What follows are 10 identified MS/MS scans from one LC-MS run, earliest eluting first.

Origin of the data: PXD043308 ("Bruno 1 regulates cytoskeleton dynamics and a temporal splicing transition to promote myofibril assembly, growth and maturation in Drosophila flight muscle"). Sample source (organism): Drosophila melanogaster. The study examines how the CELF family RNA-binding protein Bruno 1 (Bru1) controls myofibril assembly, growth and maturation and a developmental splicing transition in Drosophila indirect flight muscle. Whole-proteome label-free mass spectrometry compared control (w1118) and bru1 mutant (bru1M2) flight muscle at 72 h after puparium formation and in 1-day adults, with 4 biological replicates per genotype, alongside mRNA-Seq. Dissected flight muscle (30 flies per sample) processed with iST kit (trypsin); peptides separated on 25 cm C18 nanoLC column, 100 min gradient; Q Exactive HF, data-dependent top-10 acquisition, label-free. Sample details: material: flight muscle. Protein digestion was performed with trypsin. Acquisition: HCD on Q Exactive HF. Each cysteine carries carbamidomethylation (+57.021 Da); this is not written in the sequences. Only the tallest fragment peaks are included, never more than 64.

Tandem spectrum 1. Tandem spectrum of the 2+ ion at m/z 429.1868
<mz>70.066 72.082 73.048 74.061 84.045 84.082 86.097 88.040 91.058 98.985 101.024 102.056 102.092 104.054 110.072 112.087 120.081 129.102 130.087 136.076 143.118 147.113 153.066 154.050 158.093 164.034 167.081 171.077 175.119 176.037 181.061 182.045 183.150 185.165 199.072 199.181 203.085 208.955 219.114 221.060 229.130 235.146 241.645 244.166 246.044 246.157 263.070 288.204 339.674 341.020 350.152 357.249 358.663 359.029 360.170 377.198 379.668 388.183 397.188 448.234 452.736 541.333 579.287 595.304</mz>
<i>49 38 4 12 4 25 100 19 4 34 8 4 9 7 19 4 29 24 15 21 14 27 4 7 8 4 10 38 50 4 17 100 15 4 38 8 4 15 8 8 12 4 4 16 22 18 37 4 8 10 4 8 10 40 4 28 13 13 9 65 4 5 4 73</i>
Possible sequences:
1. DM(+15.99)FAMAR (prob. 99%)
Calculated monoisotopic mass: 856.3571 Da; Precursor mass error: +2.2 ppm; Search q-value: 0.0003; Observed mass: 856.359 Da
Peak identities:
595.304	y5
448.234	y4
175.119	y1
199.072	b2-CH4SO
263.070	b2
120.081	Imm-F
377.198	y3
88.040	a1
246.157	y2
229.130	y2-NH3
397.188	parent-CH4SO^2+
158.093	y1-NH3
104.054	Imm-M
360.170	y3-NH3
350.152	int(FAM)
112.087	Imm-R-NH3

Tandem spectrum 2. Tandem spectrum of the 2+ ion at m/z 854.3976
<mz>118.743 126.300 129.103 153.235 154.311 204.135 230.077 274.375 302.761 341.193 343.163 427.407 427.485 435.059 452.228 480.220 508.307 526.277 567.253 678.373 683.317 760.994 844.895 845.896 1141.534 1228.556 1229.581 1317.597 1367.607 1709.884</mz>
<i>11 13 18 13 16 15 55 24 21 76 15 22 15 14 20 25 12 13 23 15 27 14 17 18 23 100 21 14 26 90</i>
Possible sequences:
1. DNLHSLNDCINAHGK (prob. 99%)
Calculated monoisotopic mass: 1706.7795 Da; Precursor mass error: +0.7 ppm; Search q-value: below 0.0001; Observed mass: 1706.781 Da
Peak identities:
1228.556	y11
341.193	y3
230.077	b2
683.317	y12^2+
1367.607	b12
480.220	b4
1141.534	y10
567.253	b5
452.228	a4
129.103	y1-H2O
845.896	parent-NH3^2+
204.135	y2
343.163	b3
526.277	y5

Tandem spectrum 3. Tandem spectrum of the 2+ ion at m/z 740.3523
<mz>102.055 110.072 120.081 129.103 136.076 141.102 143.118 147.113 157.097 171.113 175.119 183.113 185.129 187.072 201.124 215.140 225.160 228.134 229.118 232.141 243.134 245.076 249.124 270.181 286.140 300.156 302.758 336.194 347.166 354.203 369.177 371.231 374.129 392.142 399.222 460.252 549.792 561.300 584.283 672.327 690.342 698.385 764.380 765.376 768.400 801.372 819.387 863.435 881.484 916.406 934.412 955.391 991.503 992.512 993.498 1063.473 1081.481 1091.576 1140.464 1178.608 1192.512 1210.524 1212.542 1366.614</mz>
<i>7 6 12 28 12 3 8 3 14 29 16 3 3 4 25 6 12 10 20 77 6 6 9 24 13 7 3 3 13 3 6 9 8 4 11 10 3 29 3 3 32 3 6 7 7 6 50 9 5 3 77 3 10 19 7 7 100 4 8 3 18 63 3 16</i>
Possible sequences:
1. LGVEFDEETLDGR (prob. 99%)
Calculated monoisotopic mass: 1478.6889 Da; Precursor mass error: +0.8 ppm; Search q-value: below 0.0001; Observed mass: 1478.690 Da
Peak identities:
1081.481	y9
934.412	y8
232.141	y2
1210.524	y10
819.387	y7
690.342	y6
561.300	y5
171.113	b2
129.103	int(GV-CO)
201.124	int(VE-CO)
270.181	b3
229.118	int(VE)
1192.512	y10-H2O
175.119	y1
1366.614	y12
157.097	int(GV)
286.140	int(GVE)
347.166	y3
120.081	Imm-F
399.222	b4
460.252	y4
371.231	a4
143.118	a2
102.055	Imm-E
1063.473	y9-H2O
245.076	int(DE)
215.140	int(TL)
801.372	y7-H2O
672.327	y6-H2O
916.406	y8-H2O

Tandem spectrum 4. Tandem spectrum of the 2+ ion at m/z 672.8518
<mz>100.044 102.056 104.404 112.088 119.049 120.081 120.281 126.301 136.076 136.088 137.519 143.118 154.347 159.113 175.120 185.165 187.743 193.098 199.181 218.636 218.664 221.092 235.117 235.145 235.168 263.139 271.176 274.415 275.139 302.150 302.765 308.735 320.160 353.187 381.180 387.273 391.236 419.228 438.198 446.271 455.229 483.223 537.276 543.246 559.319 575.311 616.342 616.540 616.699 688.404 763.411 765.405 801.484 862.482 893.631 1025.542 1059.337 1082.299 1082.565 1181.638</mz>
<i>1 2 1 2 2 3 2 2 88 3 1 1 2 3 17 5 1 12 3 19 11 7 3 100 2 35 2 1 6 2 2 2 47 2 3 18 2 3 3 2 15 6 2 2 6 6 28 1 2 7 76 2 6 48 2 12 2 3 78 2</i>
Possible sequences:
1. YVGYVFGGDVLR (prob. 99%)
Calculated monoisotopic mass: 1343.6874 Da; Precursor mass error: +1.2 ppm; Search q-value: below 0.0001; Observed mass: 1343.689 Da
Peak identities:
235.145	a2
136.076	Imm-Y
1082.565	y10
763.411	y7
862.482	y8
320.160	b3
263.139	b2
616.342	y6
387.273	y3
175.120	y1
455.229	a4
1025.542	y9
193.098	int(GY-CO)
221.092	int(GY)
483.223	b4
559.319	y5
419.228	int(VGYV)
120.081	Imm-F
112.088	Imm-R-NH3
271.176	y2-NH3
1181.638	y11
302.150	b3-H2O

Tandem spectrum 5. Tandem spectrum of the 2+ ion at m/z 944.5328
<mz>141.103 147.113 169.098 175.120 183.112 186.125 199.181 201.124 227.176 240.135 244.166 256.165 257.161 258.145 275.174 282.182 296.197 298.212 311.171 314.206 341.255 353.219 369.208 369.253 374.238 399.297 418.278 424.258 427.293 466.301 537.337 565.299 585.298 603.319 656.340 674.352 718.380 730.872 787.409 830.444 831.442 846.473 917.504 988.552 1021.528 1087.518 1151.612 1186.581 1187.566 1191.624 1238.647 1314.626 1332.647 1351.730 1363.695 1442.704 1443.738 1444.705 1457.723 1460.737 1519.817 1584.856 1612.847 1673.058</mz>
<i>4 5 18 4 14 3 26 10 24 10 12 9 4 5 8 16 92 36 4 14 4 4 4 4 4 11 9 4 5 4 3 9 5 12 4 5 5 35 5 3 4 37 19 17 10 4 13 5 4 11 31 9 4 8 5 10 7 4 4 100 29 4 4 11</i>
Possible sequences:
1. LLAAPAISYAAPAISYAPK (prob. 99%)
Calculated monoisotopic mass: 1887.0506 Da; Precursor mass error: +0.2 ppm; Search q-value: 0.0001; Observed mass: 1887.051 Da
Peak identities:
846.473	y8
298.212	b3
1238.647	y12
1519.817	y15
199.181	a2
227.176	b2
917.504	y9
988.552	y10
282.182	int(PAI)
1151.612	y11
603.319	int(PAISYA)
244.166	y2
240.135	int(AAP)
565.299	y5
256.165	int(LAA)
1351.730	y13
787.409	y16-NH3^2+
147.113	y1
341.255	a4
369.253	b4
466.301	b5
311.171	int(AAPA)
353.219	int(LAAP)
831.442	y17^2+
537.337	b6

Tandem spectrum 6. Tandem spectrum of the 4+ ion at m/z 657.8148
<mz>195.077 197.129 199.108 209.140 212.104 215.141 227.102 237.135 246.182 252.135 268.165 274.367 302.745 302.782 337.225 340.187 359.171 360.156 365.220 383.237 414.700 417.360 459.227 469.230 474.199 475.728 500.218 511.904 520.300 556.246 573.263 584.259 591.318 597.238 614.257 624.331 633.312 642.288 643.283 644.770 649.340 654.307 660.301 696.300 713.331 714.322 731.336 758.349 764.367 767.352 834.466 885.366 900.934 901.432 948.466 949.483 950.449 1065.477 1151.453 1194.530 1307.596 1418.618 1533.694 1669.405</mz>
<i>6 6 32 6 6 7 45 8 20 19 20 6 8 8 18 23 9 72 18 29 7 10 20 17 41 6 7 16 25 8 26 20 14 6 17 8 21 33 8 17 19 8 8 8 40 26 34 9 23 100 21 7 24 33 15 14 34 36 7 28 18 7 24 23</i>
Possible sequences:
1. NPFDVSAPPGLPELEDWDEHHVK (prob. 99%)
Calculated monoisotopic mass: 2627.2292 Da; Precursor mass error: +0.3 ppm; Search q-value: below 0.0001; Observed mass: 2627.230 Da
Peak identities:
767.352	y12^2+
360.156	int(PFD)
227.102	int(PE)
474.199	b4
713.331	b7-H2O
1065.477	y8
731.336	b7
950.449	y7
901.432	y15^2+ isotope
642.288	b6-H2O
199.108	int(PE-CO)
383.237	y3
1194.530	y9
573.263	b5
520.300	y4
900.934	y15^2+
1533.694	y12
340.187	int(LPE)
764.367	y6
633.312	y16^3+
246.182	y2
459.227	int(PFDV)
268.165	int(PGL)
584.259	int(PELED)
649.340	y5
252.135	int(PPG)
365.220	int(PPGL)
1307.596	y10
469.230	int(PELE)
511.904	y12^3+
591.318	int(PPGLPE)
758.349	y12-H2O^2+
359.171	b3
237.135	int(HV)
660.301	b6
654.307	y10^2+
556.246	b5-NH3
1418.618	y11-H2O
209.140	int(HV-CO)
475.728	y7^2+
195.077	b2-NH3
212.104	b2

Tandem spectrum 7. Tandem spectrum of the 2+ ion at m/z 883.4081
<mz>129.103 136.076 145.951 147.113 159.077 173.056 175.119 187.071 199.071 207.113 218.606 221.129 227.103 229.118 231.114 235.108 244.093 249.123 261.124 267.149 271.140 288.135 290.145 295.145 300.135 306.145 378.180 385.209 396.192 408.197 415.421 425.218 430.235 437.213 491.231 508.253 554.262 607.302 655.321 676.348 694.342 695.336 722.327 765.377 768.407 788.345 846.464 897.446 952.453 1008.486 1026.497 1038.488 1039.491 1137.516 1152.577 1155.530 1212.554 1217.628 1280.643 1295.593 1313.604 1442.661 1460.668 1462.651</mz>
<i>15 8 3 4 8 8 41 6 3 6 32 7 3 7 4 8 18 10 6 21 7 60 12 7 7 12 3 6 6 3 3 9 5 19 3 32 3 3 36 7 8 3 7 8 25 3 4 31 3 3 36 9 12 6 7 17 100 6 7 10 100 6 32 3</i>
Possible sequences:
1. ASFFTGEEELFAFDR (prob. 99%)
Calculated monoisotopic mass: 1764.7995 Da; Precursor mass error: +1.2 ppm; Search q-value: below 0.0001; Observed mass: 1764.802 Da
Peak identities:
1313.604	y11
1212.554	y10
288.135	b3-H2O
175.119	y1
1026.497	y8
655.321	y5
508.253	y4
1460.668	y12
897.446	y7
768.407	y6
267.149	int(FF-CO)
437.213	y3
1155.530	y9
306.145	b3
290.145	y2
249.123	int(FT)
1295.593	y11-H2O
159.077	b2
235.108	int(SF)
295.145	int(FF)
221.129	int(FT-CO)
396.192	int(FFT)
1137.516	y9-H2O
207.113	int(SF-CO)
1442.661	y12-H2O
187.071	int(GE)
231.114	int(FT-H2O)
378.180	int(FFT-H2O)
491.231	y4-NH3
1008.486	y8-H2O
554.262	b5
Looks chimeric with: LDVGVQLSWASGTSNTK, charge 2, m/z 881.95; its peaks: y1 147.113, b2 229.118, b4 385.209, y6 607.302, y7 694.342, y8 765.377, y10 1038.488

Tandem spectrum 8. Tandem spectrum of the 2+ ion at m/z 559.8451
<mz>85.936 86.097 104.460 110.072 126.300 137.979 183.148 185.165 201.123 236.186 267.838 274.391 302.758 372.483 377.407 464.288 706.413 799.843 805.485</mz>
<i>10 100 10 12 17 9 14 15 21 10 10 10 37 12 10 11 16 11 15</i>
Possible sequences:
1. LSLVEILGFK (prob. 90%)
Calculated monoisotopic mass: 1117.6747 Da; Precursor mass error: +0.8 ppm; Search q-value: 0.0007; Observed mass: 1117.676 Da
Peak identities:
86.097	Imm-L/I
201.123	b2
706.413	y6
805.485	y7
464.288	y4

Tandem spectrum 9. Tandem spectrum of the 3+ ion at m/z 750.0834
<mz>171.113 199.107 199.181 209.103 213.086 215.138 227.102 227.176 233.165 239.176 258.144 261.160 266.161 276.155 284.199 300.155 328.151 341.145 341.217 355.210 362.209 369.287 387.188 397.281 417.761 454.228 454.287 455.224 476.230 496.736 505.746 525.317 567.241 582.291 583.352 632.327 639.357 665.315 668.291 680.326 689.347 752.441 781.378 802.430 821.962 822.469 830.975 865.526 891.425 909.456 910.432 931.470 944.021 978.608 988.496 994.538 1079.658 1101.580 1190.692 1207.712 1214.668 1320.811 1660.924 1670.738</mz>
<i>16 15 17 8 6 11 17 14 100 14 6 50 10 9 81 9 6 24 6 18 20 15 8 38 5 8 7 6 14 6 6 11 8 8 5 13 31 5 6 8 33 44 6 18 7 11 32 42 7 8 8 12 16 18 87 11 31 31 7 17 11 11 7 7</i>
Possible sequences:
1. FITPEPDQLQTLIINAVAHK (prob. 99%)
Calculated monoisotopic mass: 2247.2263 Da; Precursor mass error: +0.9 ppm; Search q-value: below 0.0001; Observed mass: 2247.228 Da
Peak identities:
233.165	a2
261.160	b2
752.441	y7
865.526	y8
830.975	y15^2+
639.357	y6
1079.658	y10
341.145	int(PDQ)
362.209	b3
978.608	y9
355.210	y3
1207.712	y11
199.181	int(LI-CO)
227.102	int(PE)
944.021	y17^2+
199.107	int(TP)
227.176	int(LI)
215.138	int(IT)
1320.811	y12
822.469	y15-NH3^2+
994.538	y18^2+
525.317	y5
266.161	y2-H2O
209.103	int(AH)
910.432	b8-H2O
680.326	int(PEPDQL)
454.228	int(PDQL)
582.291	int(PDQLQ)
567.241	int(PEPDQ)
1660.924	y15
1190.692	y11-NH3
821.962	y15-H2O^2+
328.151	int(TPE)
213.086	int(PD)
341.217	int(IIN)
Looks chimeric with: GIILIGEIGGVAEEK, charge 2, m/z 749.43; its peaks: b2 171.113, y2 276.155, b3 284.199, b4 397.281, y6 632.327, y7 689.347, y8 802.430, y9 931.470, y10 988.496, y11 1101.580, y12 1214.668

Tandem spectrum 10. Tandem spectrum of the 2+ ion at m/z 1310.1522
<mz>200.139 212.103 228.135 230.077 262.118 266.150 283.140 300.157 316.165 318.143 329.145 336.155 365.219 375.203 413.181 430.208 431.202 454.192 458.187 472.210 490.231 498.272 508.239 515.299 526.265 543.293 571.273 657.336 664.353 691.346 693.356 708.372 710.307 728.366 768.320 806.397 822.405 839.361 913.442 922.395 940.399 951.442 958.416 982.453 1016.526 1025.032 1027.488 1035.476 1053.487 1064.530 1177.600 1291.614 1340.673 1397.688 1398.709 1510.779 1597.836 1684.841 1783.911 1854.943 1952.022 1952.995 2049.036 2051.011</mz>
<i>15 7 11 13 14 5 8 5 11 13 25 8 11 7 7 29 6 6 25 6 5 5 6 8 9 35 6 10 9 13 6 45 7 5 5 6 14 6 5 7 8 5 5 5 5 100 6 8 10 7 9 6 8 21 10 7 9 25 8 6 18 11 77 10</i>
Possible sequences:
1. NDVELPPAVSSLGYLLEEEELFR (prob. 90%)
Calculated monoisotopic mass: 2618.3116 Da; Precursor mass error: -8.3 ppm; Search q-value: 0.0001; Observed mass: 2618.290 Da
Peak identities:
1025.032	y18^2+
2049.036	y18
329.145	b3
1684.841	y14
458.187	b4
1397.688	y11
822.405	y6
230.077	b2
365.219	int(PPAV)
1177.600	y9
1340.673	y10
1783.911	y15
1064.530	y8
1510.779	y12
571.273	b5
693.356	y5
1854.943	y16
266.150	int(PPA)
951.442	y7
1016.526	y18-NH3^2+